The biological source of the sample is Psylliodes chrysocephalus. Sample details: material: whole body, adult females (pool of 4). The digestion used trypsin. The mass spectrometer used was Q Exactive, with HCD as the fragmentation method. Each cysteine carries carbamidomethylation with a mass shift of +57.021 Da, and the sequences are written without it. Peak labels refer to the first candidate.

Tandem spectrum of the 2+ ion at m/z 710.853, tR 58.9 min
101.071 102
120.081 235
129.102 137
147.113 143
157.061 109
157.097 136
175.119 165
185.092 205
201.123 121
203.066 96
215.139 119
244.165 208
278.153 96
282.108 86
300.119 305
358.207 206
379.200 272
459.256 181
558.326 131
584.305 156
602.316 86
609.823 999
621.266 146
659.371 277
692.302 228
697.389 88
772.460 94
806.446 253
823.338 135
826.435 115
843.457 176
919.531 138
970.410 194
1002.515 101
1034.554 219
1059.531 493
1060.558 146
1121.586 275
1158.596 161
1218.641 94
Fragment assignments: 609.823 -> y11++; 300.119 -> b3+; 1121.586 -> y10+; 379.200 -> y3+; 806.446 -> y7+; 1034.554 -> y9+; 147.113 -> y1+; 919.531 -> y8+; 129.102 -> y1-H2O+; 203.066 -> b2+; 278.153 -> y2+; 1218.641 -> y11+; 282.108 -> b3-H2O+
Call: SDPSDLSNLITMK
Assignment confidence: 0.99
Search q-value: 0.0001
Protein match: non-specific serine/threonine protein kinase (PSYICH_LOCUS4557, A0A9P0CR31)
Protein positions: 7873-7885
Species: Psylliodes chrysocephalus